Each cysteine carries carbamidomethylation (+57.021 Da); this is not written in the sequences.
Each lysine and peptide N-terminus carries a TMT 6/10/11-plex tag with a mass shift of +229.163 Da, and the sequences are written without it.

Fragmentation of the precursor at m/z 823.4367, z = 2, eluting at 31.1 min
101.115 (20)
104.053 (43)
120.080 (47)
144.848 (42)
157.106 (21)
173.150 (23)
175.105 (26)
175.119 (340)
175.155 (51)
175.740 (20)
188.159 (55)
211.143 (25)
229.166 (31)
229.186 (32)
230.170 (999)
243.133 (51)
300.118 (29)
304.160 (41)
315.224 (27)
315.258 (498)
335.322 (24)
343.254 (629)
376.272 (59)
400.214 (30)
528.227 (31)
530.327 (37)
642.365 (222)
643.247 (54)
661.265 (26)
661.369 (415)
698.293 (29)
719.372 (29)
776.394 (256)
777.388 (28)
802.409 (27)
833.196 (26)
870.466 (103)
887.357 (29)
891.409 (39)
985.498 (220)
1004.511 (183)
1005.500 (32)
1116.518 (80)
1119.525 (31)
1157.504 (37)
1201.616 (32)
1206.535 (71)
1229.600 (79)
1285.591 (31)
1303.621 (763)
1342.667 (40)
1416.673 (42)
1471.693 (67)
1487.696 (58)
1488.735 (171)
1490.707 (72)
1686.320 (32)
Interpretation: LPSDLDDMLIER (99%)
Modifications: only the fixed ones
Elemental formula: C68[13C]4H121N16[15N]O24S
Calculated mass: 1644.8596 Da
Mass error: -0.4 ppm
Share of listed intensity explained: 76%
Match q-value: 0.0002
Observed mass: 1644.859 Da
Order not shown by the fragments: P2-S3
Fragment matches: 230.170 = whole tag, 1303.621 = y11, 343.254 = b1, 315.258 = a1, 661.369 = y5, 175.119 = y1, 776.394 = y6, 642.365 = b4, 985.498 = b7, 1004.511 = y8, 870.466 = b6, 243.133 = internal-IE, 104.053 = imm M, 304.160 = y2, 891.409 = y7, 530.327 = y4, 1119.525 = y9, 528.227 = internal-PSDLD, 1285.591 = y11-H2O, 400.214 = y3-NH3, 300.118 = internal-PSD, 157.106 = y1-H2O

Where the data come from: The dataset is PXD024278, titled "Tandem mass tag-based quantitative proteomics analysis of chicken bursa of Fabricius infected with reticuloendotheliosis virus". The biological source of the sample is Gallus gallus. Conditions of this sample: strain: specific-pathogen-free chicken; material: bursa of Fabricius; fraction: 5. The sample was digested using trypsin. Acquired on Q Exactive Plus with HCD.